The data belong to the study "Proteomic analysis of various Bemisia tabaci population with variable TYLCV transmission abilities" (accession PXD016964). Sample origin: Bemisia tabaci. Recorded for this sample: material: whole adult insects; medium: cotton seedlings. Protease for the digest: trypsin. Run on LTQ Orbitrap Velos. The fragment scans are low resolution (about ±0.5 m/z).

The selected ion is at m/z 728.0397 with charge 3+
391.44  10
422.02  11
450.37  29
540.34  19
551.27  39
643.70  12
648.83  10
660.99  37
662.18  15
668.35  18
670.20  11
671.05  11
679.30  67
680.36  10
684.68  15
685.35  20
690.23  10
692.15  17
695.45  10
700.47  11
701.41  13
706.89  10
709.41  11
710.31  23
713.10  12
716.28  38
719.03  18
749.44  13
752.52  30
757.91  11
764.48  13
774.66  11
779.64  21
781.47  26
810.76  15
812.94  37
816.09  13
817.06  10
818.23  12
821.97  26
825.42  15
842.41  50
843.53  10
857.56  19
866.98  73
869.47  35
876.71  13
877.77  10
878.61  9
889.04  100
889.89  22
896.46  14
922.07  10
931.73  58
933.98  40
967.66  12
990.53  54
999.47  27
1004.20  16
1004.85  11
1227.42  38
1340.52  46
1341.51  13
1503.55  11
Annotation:
  450.37 y3 +FQR
  551.27 y4 +T
  679.30 y5 +Q
  842.41 y6 +Y
  643.70 y10²⁺
  701.41 y11²⁺ +D
  757.91 y12²⁺ +L
  821.97 y13²⁺ +Q
  999.47 y16²⁺ +LEL
  540.34 b5
  668.35 b6 +Q
  781.47 b7 +L
  896.46 b8 +D
  671.05 b12²⁺
  752.52 b13²⁺ +Y
  866.98 b15²⁺ +QT
  825.42 y6-NH3
  933.98 y15-H2O²⁺
  764.48 b7-NH3
  931.73 b16-H2O²⁺
  680.36 y5+i
  843.53 y6+i
Best candidate: ALLELQLDSEDLYQTFQR
Probability: 99%
Modified residues: none
Calculated monoisotopic mass: 2181.0954 Da
Precursor mass error: +0.9 ppm
Matched intensity: 42%
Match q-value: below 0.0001
From protein: Elongation factor 2 (BEMITA_LOCUS321, A0A7S5LK64)
Precursor neutral mass: 2181.097 Da
Residues whose order the peaks leave open: A1-L2, L3-L5, S9-L12, F16-R18